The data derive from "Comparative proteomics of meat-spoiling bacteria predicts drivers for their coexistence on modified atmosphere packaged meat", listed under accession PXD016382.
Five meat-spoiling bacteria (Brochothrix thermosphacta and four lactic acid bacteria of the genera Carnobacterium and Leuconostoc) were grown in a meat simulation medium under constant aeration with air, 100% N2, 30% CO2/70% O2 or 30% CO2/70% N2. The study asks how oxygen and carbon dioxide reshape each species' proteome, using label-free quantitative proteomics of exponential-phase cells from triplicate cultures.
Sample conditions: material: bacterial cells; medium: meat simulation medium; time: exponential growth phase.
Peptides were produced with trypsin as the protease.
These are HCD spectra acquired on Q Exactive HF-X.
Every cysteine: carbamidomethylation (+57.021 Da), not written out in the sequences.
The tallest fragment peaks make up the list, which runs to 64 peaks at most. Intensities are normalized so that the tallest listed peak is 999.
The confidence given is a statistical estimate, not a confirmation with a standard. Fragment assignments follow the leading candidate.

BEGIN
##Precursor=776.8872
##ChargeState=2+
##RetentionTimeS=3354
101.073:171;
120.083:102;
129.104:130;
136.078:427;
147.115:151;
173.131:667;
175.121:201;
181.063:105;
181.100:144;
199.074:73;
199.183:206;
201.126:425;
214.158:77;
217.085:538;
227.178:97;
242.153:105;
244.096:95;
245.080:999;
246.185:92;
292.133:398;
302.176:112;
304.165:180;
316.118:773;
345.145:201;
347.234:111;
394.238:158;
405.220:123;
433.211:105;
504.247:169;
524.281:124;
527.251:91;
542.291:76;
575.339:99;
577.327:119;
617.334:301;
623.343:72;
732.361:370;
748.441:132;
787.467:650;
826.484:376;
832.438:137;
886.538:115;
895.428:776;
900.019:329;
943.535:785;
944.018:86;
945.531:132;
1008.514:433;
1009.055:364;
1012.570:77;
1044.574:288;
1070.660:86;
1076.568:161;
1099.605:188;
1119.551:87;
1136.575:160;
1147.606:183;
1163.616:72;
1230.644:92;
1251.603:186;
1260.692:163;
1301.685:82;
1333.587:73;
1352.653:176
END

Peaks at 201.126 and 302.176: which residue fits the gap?
A gap of 101.050 fits threonine (T), residue mass 101.048.

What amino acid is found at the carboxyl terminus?
Arginine, R.

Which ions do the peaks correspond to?
101.07: Q immonium
136.08: Y immonium
173.13: a2
175.12: y1
201.13: b2
302.18: b3
304.17: y2
345.15: int. TDQ
405.22: int. QLY
433.21: y3
504.25: y4
527.25: b5-18
617.33: y5
732.36: y6
895.43: y7
1008.51: y8
1119.55: y9-17
1136.58: y9
1251.60: y10
1352.65: y11

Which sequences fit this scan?
SLTDQLYDLAEER
Probability correct: 0.99

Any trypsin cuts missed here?
The peptide contains none.

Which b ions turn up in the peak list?
b2 and b3.